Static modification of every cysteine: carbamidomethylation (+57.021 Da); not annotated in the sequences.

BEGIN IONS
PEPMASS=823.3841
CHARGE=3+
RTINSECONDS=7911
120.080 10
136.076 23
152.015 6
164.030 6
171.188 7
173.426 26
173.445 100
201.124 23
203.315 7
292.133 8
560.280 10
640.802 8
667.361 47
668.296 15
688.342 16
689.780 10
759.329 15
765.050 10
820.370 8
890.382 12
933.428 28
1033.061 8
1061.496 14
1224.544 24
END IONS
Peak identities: 136.076 -> immonium Y; 560.280 -> y4; 688.342 -> y5; 759.329 -> b6; 890.382 -> b7; 933.428 -> y7; 1061.496 -> y8; 1224.544 -> y9
Best candidate: LQDLCEMQLLYQNMQEQQR - very likely, 90%
Modifications: only the fixed ones
Molecular formula: C102H166N30O35S3
Monoisotopic mass: 2467.1294 Da
Precursor mass error: +0.4 ppm
Intensity explained: 32%
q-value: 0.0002
From protein: Coiled-coil domain-containing protein 136 (Ccdc136, Q3TVA9)
Residues: 606-624
Organism: Mus musculus
Measured neutral mass: 2467.130 Da

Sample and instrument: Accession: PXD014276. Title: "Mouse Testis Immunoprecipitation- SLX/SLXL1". The sample was prepared from Mus musculus. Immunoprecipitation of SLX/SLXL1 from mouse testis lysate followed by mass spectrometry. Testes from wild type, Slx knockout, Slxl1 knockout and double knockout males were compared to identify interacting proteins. The sample: material: testis lysate; treatment: SLX/SLXL1 antibody immunoprecipitation. The protease here was trypsin. Note that fragmentation was by HCD.